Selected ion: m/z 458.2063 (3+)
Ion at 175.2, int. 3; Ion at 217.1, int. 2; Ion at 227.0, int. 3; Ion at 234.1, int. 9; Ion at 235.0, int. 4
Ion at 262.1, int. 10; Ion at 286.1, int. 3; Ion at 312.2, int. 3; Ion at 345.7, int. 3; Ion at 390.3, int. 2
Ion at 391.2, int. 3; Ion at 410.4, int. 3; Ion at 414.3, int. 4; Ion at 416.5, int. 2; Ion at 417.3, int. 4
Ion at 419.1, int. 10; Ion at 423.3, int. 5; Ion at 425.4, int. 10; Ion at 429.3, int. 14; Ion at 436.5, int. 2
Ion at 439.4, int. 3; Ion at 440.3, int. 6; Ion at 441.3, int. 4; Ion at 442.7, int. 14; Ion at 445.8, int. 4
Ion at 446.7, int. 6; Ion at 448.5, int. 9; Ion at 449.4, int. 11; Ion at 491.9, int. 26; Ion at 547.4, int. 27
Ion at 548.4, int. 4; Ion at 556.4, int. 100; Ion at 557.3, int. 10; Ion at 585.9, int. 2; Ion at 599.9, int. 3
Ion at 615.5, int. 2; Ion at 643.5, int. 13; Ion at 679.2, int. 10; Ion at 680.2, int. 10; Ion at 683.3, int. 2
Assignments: 175.2 [y_1] | 234.1 [a_2] | 262.1 [b_2] | 312.2 [y_2] | 345.7 [y_5(2+)] | 391.2 [b_3] | 410.4 [y_6(2+)] | 429.3 [y_9(3+)] | 449.4 [y_3] | 491.9 [y_7(2+)] | 547.4 [y_8-H2O(2+)] | 556.4 [y_8(2+)] | 599.9 [b_9(2+)] | 643.5 [y_9(2+)] | 683.3 [b_5]
Rank 1: SC[+71.0371]EYELQHHR
Estimated probability: 0.90
Calculated mass: 1371.5990 Da
Cleavages seen: 8 of 9
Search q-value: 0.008
Order taken from the database: L6-Q7

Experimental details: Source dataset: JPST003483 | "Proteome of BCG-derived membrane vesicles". Source species: Mycobacterium tuberculosis variant bovis BCG. The digesting enzyme was trypsin. Source instrument: LTQ Orbitrap Velos Pro. Fragments were measured at unit resolution, so match them within 0.5 m/z.